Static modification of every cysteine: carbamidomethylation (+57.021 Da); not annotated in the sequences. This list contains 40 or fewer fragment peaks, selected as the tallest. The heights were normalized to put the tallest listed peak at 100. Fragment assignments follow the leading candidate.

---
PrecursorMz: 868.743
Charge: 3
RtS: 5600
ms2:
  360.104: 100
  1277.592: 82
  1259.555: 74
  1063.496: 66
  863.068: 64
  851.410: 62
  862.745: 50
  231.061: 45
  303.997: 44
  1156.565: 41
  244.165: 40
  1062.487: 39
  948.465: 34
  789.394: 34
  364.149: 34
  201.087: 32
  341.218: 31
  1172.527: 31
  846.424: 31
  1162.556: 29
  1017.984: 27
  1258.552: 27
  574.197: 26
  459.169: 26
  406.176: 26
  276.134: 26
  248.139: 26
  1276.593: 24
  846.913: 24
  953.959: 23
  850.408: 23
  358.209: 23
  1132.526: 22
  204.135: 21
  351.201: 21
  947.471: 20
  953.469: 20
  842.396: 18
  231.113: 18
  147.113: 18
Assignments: 147.11 [y1 +K], 244.17 [y2 +P], 358.21 [y3 +N], 1156.57 [y10], 846.42 [y15(2+)], 953.47 [y17(2+) +DV], 276.13 [b2 +QF], 1276.59 [y11-NH3], 406.18 [b3-NH3], 248.14 [a2], 862.75 [precursor-H2O(3+)], 863.07 [precursor-NH3(3+)]
Call: QFFM(ox)EDVVLADHPDIFNPDNPK [0.90]
Modified residues: oxidation on M4; Intensity explained: 27%; Bonds covered: 7 of 21; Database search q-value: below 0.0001; Protein: Double-strand break repair protein (MRE11, A0AAA9TNG2); Precursor neutral mass: 2603.207 Da

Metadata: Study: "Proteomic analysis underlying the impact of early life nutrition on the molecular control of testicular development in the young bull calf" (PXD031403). Species: Bos taurus. Experimental condition: material: testes parenchyma. Proteins were subjected to digestion with trypsin. Run on Q Exactive, fragmented with HCD.